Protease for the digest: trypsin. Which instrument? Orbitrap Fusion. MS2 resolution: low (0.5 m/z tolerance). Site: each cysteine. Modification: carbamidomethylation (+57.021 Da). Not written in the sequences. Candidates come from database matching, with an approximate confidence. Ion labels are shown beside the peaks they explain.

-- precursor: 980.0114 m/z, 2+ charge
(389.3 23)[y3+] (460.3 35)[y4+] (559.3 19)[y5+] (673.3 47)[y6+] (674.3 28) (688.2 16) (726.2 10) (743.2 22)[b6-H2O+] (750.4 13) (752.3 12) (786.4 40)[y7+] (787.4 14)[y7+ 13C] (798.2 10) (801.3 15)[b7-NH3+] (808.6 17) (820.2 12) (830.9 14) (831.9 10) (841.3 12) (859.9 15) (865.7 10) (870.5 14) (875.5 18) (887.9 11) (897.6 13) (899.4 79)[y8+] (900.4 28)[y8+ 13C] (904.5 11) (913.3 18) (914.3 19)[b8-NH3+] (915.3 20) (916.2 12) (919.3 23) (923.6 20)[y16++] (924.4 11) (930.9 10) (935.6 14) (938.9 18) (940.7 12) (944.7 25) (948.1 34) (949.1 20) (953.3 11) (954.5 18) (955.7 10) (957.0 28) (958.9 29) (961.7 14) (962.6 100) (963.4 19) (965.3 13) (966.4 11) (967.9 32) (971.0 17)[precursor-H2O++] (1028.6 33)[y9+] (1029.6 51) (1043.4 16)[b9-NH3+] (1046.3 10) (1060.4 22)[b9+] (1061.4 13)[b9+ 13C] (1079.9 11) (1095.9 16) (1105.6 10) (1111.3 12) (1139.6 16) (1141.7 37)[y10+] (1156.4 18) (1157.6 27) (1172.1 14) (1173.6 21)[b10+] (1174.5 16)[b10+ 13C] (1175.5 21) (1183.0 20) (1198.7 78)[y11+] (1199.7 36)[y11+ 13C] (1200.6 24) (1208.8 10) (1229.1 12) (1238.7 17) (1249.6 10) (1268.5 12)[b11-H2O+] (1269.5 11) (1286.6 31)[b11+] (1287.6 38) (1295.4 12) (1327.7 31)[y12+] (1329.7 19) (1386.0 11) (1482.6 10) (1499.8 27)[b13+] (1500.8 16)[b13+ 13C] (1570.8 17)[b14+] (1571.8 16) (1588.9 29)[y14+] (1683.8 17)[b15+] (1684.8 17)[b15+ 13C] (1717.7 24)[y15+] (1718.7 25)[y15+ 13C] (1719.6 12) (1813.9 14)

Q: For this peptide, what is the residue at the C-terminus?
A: K (lysine).

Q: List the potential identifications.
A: IQENM[+15.9949]EGLELLNVAIEK
ID confidence: very strong

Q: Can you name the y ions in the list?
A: y3, y4, y5, y6, y7, y8, y9, y10, y11, y12, y14, y15 and y16.